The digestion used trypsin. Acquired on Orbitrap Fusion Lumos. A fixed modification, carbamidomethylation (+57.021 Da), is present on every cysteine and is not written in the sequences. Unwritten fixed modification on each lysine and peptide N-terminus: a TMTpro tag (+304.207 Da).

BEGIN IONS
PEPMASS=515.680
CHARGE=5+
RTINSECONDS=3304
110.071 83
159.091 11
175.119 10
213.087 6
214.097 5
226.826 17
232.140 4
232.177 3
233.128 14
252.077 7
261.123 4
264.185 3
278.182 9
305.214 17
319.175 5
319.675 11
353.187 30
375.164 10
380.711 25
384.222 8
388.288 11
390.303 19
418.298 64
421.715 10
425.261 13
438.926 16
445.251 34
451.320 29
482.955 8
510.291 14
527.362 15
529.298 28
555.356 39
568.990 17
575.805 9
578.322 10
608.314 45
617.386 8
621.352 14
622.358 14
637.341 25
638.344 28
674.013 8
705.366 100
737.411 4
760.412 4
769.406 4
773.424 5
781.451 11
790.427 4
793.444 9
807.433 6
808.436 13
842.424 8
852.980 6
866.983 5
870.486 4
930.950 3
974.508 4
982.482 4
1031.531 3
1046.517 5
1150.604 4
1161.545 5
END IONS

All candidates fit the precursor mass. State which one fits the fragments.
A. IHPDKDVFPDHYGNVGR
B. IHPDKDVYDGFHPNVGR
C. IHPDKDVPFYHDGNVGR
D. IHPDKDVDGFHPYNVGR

Answer: D, IHPDKDVDGFHPYNVGR.

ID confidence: near certain, 99%
Peak labels:
  110.07 H immonium
  175.12 y1+
  213.09 internal-PD
  232.14 y2+
  233.13 internal-PY-CO
  261.12 internal-PY
  278.18 b2++
  305.21 cleaved tag
  353.19 y6++
  375.16 internal-PYN
  384.22 b4++
  390.30 a1+
  418.30 b1+
  421.72 y7++
  438.93 b6+++
  445.25 y4+
  510.29 b8+++
  527.36 a2+
  529.30 b9+++
  555.36 b2+
  578.32 b10+++
  608.31 y5+
  674.01 y15+++
  705.37 y6+
  760.41 internal-PDKD
  793.44 b9++
  842.42 y7+
  866.98 b10++
  974.51 internal-PDKDVD
  1046.52 y9+
  1161.55 y10+